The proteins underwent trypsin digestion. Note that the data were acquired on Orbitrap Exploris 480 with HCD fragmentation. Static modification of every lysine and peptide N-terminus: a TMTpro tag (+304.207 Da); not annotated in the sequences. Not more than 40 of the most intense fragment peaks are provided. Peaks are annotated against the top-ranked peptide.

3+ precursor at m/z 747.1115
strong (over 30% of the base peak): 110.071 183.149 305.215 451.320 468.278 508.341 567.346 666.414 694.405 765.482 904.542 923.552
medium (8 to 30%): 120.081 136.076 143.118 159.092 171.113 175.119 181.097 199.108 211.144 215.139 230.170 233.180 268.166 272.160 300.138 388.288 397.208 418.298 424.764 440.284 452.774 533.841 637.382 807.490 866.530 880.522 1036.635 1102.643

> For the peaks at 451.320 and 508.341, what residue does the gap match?
Gap of 57.021 observed, consistent with residue mass 57.021 for glycine (G).

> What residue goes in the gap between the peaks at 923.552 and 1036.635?
Difference 113.083, in line with leucine or isoleucine (L/I) (residue mass 113.084).

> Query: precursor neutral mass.
First m/z − 1.00728, then × 3: 2238.313 Da.

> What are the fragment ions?
* 451.32 = y1
* 508.34 = y2
* 637.38 = y3
* 694.41 = y4
* 807.49 = y5
* 904.54 = y6
* 452.77 = y6^2+
* 1102.64 = y8
* 468.28 = b1
* 567.35 = b2
* 666.41 = b3
* 765.48 = b4
* 866.53 = b5
* 923.55 = b6
* 1036.64 = b7
* 440.28 = a1
* 143.12 = internal GI-CO
* 171.11 = internal GI
* 181.10 = internal TP-H2O
* 183.15 = internal PL-CO
* 199.11 = internal TP
* 211.14 = internal PL
* 215.14 = internal IT
* 268.17 = internal PLG
* 272.16 = internal TGI
* 397.21 = internal TPTP
* 136.08 = imm(Y)
* 305.22 = whole tag

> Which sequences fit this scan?
YVVVTGITPTPLGEGK - very strong, 99%